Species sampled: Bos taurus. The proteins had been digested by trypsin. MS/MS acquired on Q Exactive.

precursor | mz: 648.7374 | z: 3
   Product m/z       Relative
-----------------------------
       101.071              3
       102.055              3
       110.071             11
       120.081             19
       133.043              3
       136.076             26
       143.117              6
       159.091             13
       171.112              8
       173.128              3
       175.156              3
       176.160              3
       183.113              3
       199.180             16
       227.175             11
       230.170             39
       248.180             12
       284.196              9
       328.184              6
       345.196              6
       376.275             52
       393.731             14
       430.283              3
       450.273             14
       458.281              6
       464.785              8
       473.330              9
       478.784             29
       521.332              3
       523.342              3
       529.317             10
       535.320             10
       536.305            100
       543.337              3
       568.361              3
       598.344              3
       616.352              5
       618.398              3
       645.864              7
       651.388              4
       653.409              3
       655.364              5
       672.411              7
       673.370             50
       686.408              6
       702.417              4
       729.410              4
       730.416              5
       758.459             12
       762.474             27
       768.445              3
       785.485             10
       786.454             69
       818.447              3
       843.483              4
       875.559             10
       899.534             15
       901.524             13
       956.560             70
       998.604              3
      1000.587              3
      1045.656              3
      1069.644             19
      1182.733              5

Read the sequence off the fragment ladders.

Precursor at m/z 648.7374 and 3+, hence neutral mass 1943.190 Da.

y series, C-terminal residue first, counted from water plus a proton (19.018):
y1 376.275: +357.257 = K(+229.16)
y2 536.305: +160.030 = C(+57.02)
y4 762.474: +226.169 = maybe L/I + L/I
y5 875.559: +113.085 = L/I
y7 1045.656: +170.097 = a gap that could be A + V, or G + L/I
Subtracting the last y ion from MH+: 898.54 = residues left unassigned

b-ion series, N-terminus onward, starting at 1.007 (a proton):
b1 345.196: +344.189 = D with the terminal +229.16
b2 458.281: +113.085 = L/I
b3 529.317: +71.036 = A
b4 616.352: +87.035 = S
b5 673.370: +57.018 = G
b6 786.454: +113.084 = L/I
b7 899.534: +113.080 = L/I
b8 956.560: +57.026 = G
b9 1069.644: +113.084 = L/I
b10 1182.733: +113.089 = L/I

Sequence with mass gaps: [+229.1629]-DLASGLLGLL[226.169]C[+57.0215]K[+229.1629]. Read L as L or I.

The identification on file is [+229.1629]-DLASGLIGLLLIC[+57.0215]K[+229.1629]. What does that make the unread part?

226.169: LI, 226.168 by calculation
The whole peptide comes to 1943.190 Da, against 1943.190 measured.

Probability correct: 0.99
Interpreted peaks:
ion	m/z
y1	376.275
y2	536.305
y4	762.474
y5	875.559
y7	1045.656
b1	345.196
b2	458.281
b3	529.317
b4	616.352
b5	673.370
b6	786.454
b7	899.534
b8	956.560
b9	1069.644
b10	1182.733
b4-H2O	598.344
b5-H2O	655.364
b6-H2O	768.445
a2	430.283
a6	758.459
internal-GL-CO	143.117
internal-GL	171.112
internal-LI-CO	199.180
internal-LI	227.175
internal-GLI	284.196
Imm-C(cam)	133.043
tag ion	230.170